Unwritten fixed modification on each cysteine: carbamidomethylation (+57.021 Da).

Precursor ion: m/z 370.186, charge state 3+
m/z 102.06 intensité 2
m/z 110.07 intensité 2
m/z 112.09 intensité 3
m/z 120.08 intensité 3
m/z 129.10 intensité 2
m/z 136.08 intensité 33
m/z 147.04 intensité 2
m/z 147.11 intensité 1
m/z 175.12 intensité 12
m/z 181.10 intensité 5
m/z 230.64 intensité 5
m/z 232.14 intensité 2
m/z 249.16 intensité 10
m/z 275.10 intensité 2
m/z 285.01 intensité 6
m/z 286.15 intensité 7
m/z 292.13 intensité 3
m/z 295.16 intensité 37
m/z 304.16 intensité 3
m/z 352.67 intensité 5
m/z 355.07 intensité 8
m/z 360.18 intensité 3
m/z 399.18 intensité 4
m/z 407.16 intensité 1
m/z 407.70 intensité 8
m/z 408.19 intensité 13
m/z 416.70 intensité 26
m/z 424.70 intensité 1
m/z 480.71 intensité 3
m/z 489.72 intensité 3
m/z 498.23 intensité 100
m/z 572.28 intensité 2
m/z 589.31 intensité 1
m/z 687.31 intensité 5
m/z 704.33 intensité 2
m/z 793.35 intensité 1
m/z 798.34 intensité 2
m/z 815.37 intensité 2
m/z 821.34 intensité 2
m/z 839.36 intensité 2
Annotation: 175.12 -> y1 +R; 304.16 -> y2 +E; 230.64 -> y3++ +R; 589.31 -> y4 +E; 295.16 -> y4++; 704.33 -> y5 +D; 352.67 -> y5++; 416.70 -> y6++ +Q; 498.23 -> y7++ +Y; 286.15 -> y2-H2O; 572.28 -> y4-NH3; 687.31 -> y5-NH3; 815.37 -> y6-NH3; 407.70 -> y6-H2O++; 408.19 -> y6-NH3++; 489.72 -> y7-NH3++; 249.16 -> a2; 292.13 -> YQ internal; 407.16 -> YQD internal; 102.06 -> imm E; 112.09 -> imm R-NH3; 136.08 -> imm Y
Likeliest peptide: IYQDERER
Match confidence: secure
PTMs: none
Chemical formula: C46H73N15O17
Monoisotopic mass: 1107.5309 Da
Explained intensity: 85%
Bond coverage: 7 of 7
Observed mass: 1107.536 Da
Stretches of unproven order: none

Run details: Sampled organism(s): Homo sapiens. The sample: material: colorectal tissue, microdissected cells (FFPE); clinical group: cancer. Proteins were digested with trypsin. Fragmentation = HCD.